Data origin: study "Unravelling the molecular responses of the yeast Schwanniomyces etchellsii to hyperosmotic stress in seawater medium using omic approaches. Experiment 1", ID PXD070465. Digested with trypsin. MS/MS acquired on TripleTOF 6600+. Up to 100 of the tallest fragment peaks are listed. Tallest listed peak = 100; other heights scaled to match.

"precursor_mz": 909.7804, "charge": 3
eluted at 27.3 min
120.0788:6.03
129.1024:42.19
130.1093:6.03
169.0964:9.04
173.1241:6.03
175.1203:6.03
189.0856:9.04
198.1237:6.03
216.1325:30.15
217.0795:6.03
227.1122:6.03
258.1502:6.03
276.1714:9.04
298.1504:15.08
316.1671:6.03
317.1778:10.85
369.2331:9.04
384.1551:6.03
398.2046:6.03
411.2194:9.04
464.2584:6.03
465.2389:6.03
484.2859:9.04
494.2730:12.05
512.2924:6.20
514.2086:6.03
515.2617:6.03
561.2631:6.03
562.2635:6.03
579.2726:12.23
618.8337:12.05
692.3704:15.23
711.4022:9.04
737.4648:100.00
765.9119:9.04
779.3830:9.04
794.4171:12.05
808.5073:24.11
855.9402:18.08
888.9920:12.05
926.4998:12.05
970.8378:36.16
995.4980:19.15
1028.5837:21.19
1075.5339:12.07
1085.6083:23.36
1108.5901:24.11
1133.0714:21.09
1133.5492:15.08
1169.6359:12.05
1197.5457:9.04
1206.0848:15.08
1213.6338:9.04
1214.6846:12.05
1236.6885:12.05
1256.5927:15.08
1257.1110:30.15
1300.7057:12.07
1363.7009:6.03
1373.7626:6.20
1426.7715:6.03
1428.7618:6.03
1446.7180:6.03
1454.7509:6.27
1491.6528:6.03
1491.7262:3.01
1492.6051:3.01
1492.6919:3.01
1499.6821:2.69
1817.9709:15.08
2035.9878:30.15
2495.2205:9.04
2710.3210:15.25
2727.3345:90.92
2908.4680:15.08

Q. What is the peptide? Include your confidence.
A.
#1 SKTFDLSTSDDFFKLNSGQTGIYR, probability 99%

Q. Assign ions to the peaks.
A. precursor (2727.3345) | b2 (216.1325) | y18 (2035.9878) | y10 (1108.5901) | y9 (995.4980) | b6 (692.3704) | y21++ (1206.0848) | y22++ (1256.5927) | b5 (579.2726) | y11++ (618.8337) | y7 (794.4171) | y11 (1236.6885) | b3 (317.1778) | y13++ (765.9119) | b7 (779.3830) | b11 (1197.5457) | y22-NH3 (2495.2205) | imm F (120.0788) | y1 (175.1203) | b2-H2O (198.1237) | b4 (464.2584) | b5-H2O (561.2631) | b5-NH3 (562.2635) | b13 (1491.6528)